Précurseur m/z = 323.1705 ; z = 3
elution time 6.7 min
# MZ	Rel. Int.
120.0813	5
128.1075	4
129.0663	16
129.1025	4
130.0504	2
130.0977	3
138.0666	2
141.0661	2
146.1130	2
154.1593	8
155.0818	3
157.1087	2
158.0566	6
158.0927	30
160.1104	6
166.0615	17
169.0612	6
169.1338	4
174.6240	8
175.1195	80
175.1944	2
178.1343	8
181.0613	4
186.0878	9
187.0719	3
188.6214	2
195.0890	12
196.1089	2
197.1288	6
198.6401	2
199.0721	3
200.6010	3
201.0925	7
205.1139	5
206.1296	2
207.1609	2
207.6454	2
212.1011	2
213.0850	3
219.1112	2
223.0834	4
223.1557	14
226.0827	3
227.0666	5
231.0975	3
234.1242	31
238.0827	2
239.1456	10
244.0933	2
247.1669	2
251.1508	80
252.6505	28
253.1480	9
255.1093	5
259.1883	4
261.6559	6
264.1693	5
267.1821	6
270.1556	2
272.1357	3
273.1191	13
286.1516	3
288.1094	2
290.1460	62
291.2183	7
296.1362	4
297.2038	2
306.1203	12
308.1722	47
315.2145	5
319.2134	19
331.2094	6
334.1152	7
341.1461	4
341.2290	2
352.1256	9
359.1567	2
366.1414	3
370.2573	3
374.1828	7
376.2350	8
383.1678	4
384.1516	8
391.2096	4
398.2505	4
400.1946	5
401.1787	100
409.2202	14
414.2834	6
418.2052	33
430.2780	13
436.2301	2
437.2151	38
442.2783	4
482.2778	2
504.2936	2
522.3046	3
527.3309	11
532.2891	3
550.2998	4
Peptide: LHGELQDR
Probability correct: 99%
Calculated mass: 966.4883 Da
Precursor error: +1.4 ppm
Cleavages seen: 6 of 7
Protein: Nucleolar RNA helicase 2 (DDX21, Q9NR30)
Residues: 248-255
Species: Homo sapiens
Interpreted peaks: 175.12: y(1) +R | 290.15: y(2) +D | 418.21: y(3) +Q | 251.15: b(2) +LH | 308.17: b(3) +G | 437.22: b(4) +E | 219.11: b(4)^2 | 550.30: b(5) +L | 157.11: y(1)-H2O | 158.09: y(1)-NH3 | 272.14: y(2)-H2O | 273.12: y(2)-NH3 | 400.19: y(3)-H2O | 401.18: y(3)-NH3 | 200.60: y(3)-H2O^2 | 201.09: y(3)-NH3^2 | 532.29: b(5)-H2O | 223.16: a(2) | 409.22: a(4) | 522.30: a(5) | 169.06: int. GE-H2O | 187.07: int. GE | 195.09: int. HG | 244.09: int. QD

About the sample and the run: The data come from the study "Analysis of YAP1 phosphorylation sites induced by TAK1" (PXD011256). The sample originates from Homo sapiens. The study maps YAP residues phosphorylated by the kinase TAK1. Flag-tagged YAP was immunoprecipitated from HEK293T cells co-transfected with HA-tagged wild-type TAK1 or a kinase-dead TAK1 mutant, and its phosphorylation sites were compared by LC-MS/MS. Sample conditions: strain: HEK293T; material: cells; genotype: Flag-YAP with HA-TAK1 overexpression; extract: anti-Flag immunoprecipitate (YAP). The digestion used trypsin. Instrument used: LTQ Orbitrap Elite. Fragmentation used: HCD.